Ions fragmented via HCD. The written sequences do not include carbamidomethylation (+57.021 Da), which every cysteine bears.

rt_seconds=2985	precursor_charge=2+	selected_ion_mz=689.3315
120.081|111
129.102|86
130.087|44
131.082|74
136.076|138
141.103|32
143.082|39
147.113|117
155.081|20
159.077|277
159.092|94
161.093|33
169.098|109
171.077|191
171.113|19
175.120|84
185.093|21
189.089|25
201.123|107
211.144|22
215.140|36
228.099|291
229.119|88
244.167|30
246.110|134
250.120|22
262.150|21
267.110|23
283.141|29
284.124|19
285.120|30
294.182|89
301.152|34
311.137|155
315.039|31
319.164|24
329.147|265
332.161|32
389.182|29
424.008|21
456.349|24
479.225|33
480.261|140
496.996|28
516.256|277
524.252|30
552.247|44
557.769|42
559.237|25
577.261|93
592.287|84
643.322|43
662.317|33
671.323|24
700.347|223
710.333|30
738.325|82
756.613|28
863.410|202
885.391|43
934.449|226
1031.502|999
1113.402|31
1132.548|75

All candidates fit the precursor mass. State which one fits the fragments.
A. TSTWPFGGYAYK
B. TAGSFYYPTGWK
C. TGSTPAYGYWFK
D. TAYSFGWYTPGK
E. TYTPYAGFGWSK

C
The matched b and y ions number 2 for A, 1 for B, 12 for C, 1 for D and 1 for E.

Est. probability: 99%
Peak assignments: [(147.113, "y1"), (294.182, "y2"), (480.261, "y3"), (643.322, "y4"), (700.347, "y5"), (863.410, "y6"), (934.449, "y7"), (1031.502, "y8"), (516.256, "y8^2+"), (1132.548, "y9"), (159.077, "b2"), (246.110, "b3"), (129.102, "y1-H2O"), (130.087, "y1-NH3"), (557.769, "y9-H2O^2+"), (228.099, "b3-H2O"), (329.147, "b4-H2O"), (131.082, "a2"), (141.103, "int PA-CO"), (161.093, "int ST-CO"), (169.098, "int PA"), (171.077, "int ST-H2O"), (189.089, "int ST"), (332.161, "int PAY"), (389.182, "int PAYG"), (552.247, "int PAYGY"), (738.325, "int PAYGYW"), (120.081, "immonium F"), (136.076, "immonium Y"), (159.092, "immonium W")]